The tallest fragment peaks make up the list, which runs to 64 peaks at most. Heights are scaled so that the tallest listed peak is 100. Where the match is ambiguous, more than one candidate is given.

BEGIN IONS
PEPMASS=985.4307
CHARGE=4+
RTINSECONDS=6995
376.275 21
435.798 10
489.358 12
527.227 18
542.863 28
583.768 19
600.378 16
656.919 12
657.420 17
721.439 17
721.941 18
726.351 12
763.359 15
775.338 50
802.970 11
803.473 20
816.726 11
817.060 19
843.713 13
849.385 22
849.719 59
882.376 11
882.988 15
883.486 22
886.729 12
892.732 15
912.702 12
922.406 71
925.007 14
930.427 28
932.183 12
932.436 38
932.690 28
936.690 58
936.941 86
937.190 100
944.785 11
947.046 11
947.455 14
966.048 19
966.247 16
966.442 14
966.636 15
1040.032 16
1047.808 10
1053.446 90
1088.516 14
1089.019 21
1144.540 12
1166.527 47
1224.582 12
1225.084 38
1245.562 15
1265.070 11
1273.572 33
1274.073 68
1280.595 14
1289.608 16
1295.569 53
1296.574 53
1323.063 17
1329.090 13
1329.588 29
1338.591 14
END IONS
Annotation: 376.275 (y1 +K(+229.16)), 435.798 (y3²⁺ +HK(+229.16)), 542.863 (y5²⁺ +TL), 600.378 (y6²⁺ +D), 656.919 (y7²⁺ +L), 721.439 (y8²⁺ +E), 802.970 (y9²⁺ +Y), 882.988 (y10²⁺ +C(+57.02)), 1088.516 (y13²⁺ +DDT(+79.97)), 775.338 (b5), 922.406 (b6 +F), 1053.446 (b7 +M), 1166.527 (b8 +L), 1295.569 (b9 +E), 1273.572 (y17-H3PO4²⁺), 657.420 (y7²⁺+i), 721.941 (y8²⁺+i), 803.473 (y9²⁺+i), 883.486 (y10²⁺+i), 1089.019 (y13²⁺+i), 1274.073 (y17-H3PO4²⁺+i), 1296.574 (b9+i)
Ranked matches:
1. (+229.16)-DNSNDFMLEGS(+79.97)DEDDT(+79.97)C(+57.02)YELDTLHK(+229.16)K(+229.16) (confidence 98%)
Modifications: a TMT 6/10/11-plex tag on the N-terminus, phosphorylation on S11, phosphorylation on T16, carbamidomethylation on C17, a TMT 6/10/11-plex tag on K25 and a TMT 6/10/11-plex tag on K26; Chemical formula: C151[13C]12H253N36[15N]3O65P2S2; Bonds covered: 14 of 25; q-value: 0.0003; Precursor neutral mass: 3937.694 Da; Order taken from the database: D1-D5, G10-E13, D14-T16, T22-L23, H24-K25

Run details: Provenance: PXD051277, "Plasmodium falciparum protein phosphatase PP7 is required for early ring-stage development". The sample is from Plasmodium falciparum 3D7. Sample details: strain: 3D7 DiCre PP7-HA:loxP; material: schizonts (saponin-lysed parasite pellet); medium: RPMI 1640 with Albumax II in human erythrocytes; extract: SMOAC phosphopeptide enrichment, basic reversed-phase fractionation; tmt channels: vehicle (DMSO) vs rapamycin-induced PP7 disruption, 5 each; fraction: fraction 4. Proteolysis was carried out with trypsin. Fragmentation by CID; spectra measured on Orbitrap Eclipse.